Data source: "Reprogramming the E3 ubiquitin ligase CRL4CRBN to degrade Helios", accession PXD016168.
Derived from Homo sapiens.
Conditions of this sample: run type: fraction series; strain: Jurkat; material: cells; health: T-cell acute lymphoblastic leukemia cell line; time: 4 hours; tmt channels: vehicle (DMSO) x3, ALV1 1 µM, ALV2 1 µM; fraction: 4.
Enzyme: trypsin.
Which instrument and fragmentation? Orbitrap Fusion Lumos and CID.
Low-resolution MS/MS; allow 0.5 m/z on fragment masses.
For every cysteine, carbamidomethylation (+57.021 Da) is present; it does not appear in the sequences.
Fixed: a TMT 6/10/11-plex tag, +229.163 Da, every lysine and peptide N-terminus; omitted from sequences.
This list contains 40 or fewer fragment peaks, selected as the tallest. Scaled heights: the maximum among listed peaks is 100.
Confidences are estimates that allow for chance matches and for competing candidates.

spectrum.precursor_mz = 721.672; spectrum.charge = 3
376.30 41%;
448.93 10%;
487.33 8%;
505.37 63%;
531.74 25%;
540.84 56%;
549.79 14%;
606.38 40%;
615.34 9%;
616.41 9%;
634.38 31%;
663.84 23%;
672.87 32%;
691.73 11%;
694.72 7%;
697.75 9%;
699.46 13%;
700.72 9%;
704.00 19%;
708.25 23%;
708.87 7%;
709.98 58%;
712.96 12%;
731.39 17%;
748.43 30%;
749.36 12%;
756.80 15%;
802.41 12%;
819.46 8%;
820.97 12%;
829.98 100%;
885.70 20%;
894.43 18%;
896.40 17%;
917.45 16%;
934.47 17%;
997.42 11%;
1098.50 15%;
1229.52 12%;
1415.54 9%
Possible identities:
  QEDFM[Oxidation]TTMDANEEK	very strong
Mods: oxidation on M5
Elemental formula: C84[13C]8H145N19[15N]2O34S2
Calculated monoisotopic mass: 2161.9913 Da
Matched intensity: 75%
Species: Homo sapiens
Residues the ladder does not order: Q1-M5
Ions assigned:
376.30 41% y1+;
448.93 10% ?;
487.33 8% ?;
505.37 63% y2+;
531.74 25% ?;
540.84 56% b7-H2O++;
549.79 14% b7++;
606.38 40% b8-H2O++;
615.34 9% b8++;
616.41 9% ?;
634.38 31% y3+;
663.84 23% b9-H2O++;
672.87 32% b9++;
691.73 11% ?;
694.72 7% ?;
697.75 9% ?;
699.46 13% b10-H2O++ or y10-NH3++;
700.72 9% ?;
704.00 19% ?;
708.25 23% b10++ or y10++;
708.87 7% ?;
709.98 58% ?;
712.96 12% ?;
731.39 17% b4-H2O+ or y4-NH3+;
748.43 30% y4+;
749.36 12% ?;
756.80 15% b11-H2O++ or b11-NH3++;
802.41 12% y5-NH3+;
819.46 8% y5+;
820.97 12% b12-H2O++;
829.98 100% b12++;
885.70 20% ?;
894.43 18% b13++ or y13-H2O++;
896.40 17% b5+;
917.45 16% y6-NH3+;
934.47 17% y6+;
997.42 11% b6+;
1098.50 15% b7+;
1229.52 12% b8+;
1415.54 9% b10+